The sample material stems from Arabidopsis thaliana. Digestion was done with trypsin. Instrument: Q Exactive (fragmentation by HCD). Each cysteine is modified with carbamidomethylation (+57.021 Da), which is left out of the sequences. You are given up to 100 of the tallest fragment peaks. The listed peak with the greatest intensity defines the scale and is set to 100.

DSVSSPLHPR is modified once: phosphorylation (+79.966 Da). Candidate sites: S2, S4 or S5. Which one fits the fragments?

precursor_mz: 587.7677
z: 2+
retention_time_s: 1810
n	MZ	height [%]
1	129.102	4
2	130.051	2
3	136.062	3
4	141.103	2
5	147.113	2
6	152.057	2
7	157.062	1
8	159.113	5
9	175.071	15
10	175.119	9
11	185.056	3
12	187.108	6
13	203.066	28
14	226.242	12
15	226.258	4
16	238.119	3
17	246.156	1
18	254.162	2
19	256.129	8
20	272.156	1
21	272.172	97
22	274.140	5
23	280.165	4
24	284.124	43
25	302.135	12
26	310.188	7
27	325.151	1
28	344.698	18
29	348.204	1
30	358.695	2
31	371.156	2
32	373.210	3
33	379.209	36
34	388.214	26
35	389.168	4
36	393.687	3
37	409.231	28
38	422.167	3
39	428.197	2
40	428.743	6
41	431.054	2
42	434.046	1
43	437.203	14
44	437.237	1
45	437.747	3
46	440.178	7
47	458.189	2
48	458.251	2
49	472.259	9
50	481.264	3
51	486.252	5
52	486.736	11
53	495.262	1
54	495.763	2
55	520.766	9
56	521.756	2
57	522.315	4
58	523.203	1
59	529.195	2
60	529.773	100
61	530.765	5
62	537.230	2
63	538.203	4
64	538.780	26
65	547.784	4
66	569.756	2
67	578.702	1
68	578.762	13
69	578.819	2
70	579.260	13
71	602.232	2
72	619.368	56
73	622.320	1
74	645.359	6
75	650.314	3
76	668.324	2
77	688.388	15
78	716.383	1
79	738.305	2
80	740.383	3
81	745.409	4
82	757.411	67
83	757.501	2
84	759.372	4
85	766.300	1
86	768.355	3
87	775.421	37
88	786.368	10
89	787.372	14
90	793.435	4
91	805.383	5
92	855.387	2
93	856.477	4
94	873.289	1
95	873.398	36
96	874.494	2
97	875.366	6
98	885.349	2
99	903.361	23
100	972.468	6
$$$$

The modification must be on S5, not on S4, to fit b4 at 389.168, y6++ at 393.687 and y6 at 786.368. The assignment to S5 agrees with b2 at 203.066, y7++ at 437.203 and y7 at 873.398, while the assignment to S2 does not. The peptide is DSVSS(ph)PLHPR, with the modification on S5.

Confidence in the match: 99%
Annotated peaks: int(SV-CO) at 159.113; a2 at 175.071; y1 at 175.119; b2-H2O at 185.056; int(SV) at 187.108; b2 at 203.066; y2-H2O at 254.162; y2 at 272.172; a3 at 274.140; b3-H2O at 284.124; b3 at 302.135; y5++ at 310.188; y6-H3PO4++ at 344.698; int(PLH) at 348.204; b4-H2O at 371.156; y7-H3PO4++ at 388.214; b4 at 389.168; y6++ at 393.687; y3 at 409.231; y7-H2O++ at 428.197; y7++ at 437.203; y8-H3PO4++ at 437.747; b5-H3PO4 at 458.189; y9-H3PO4++ at 481.264; y8++ at 486.736; y4 at 522.315; p-H3PO4++ at 538.780; p-H2O++ at 578.762; p-H2O++ isotope at 579.260; y5 at 619.368; b7-H3PO4 at 668.324; y6-H3PO4 at 688.388; a7 at 738.305; b7 at 766.300; y6-H2O at 768.355; y7-H3PO4 at 775.421; y6 at 786.368; b8-H3PO4 at 805.383; y7-H2O at 855.387; y7 at 873.398; y8-H3PO4 at 874.494; a8 at 875.366; b8-H2O at 885.349; b8 at 903.361; y8 at 972.468